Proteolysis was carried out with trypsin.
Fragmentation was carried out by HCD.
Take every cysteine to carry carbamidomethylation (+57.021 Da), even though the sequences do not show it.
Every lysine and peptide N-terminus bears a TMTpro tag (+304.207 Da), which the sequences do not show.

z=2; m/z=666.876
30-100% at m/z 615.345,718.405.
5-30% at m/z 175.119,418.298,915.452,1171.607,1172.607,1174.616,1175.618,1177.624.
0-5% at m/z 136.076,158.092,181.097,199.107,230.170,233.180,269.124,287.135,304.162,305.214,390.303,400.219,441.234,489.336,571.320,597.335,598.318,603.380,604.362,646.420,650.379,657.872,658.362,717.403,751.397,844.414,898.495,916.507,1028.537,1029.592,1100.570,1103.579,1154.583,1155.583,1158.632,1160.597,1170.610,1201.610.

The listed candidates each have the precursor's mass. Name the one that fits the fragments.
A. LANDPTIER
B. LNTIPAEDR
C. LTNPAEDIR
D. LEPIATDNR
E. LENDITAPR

Result: A, LANDPTIER. The counts of b and y ions that match are 12 for A, 4 for B, 4 for C, 4 for D and 4 for E.

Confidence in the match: very strong
Fragment assignments:
mz,ion
158.09,y1-17
175.12,y1
181.10,internal PT-18
199.11,internal PT
287.14,y2-17
304.16,y2
305.21,tag ion
390.30,a1
400.22,y3-17
418.30,b1
441.23,internal PTIE
489.34,b2
597.34,y5-18
598.32,y5-17
603.38,b3
615.35,y5
657.87,prec-18^2
658.36,prec-17^2
718.41,b4
844.41,y7
898.50,b6-18
915.45,y8
916.51,b6
1029.59,b7
1158.63,b8